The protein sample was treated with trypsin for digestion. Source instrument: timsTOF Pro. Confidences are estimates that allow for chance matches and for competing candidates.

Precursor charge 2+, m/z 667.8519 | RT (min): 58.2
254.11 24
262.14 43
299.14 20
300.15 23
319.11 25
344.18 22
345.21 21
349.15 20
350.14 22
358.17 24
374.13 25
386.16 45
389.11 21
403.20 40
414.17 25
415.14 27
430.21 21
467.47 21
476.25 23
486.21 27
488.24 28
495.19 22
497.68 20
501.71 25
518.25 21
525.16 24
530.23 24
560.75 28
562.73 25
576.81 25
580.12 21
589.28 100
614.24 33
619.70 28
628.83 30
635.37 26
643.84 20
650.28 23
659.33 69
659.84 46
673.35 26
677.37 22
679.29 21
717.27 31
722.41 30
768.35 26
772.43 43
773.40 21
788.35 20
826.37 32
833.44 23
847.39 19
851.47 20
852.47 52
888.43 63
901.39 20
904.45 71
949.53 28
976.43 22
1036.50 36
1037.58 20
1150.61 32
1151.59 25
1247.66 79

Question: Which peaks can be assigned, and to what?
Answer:
ion	m/z
y2	262.14
a4	358.17
b4	386.16
QSFL internal	476.25
y5	635.37
precursor-17^2	659.33
y6	722.41
y7-17	833.44
b8	847.39
y8	949.53
y10	1150.61
y11	1247.66

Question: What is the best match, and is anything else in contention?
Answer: SPNSVQSFLLDK, probability 99%
Probable co-eluting peptide: GIEFDAITPDEK (2+, m/z 667.83): b3 300.15, y4 488.24, y5 589.28, y7 773.40, y8 888.43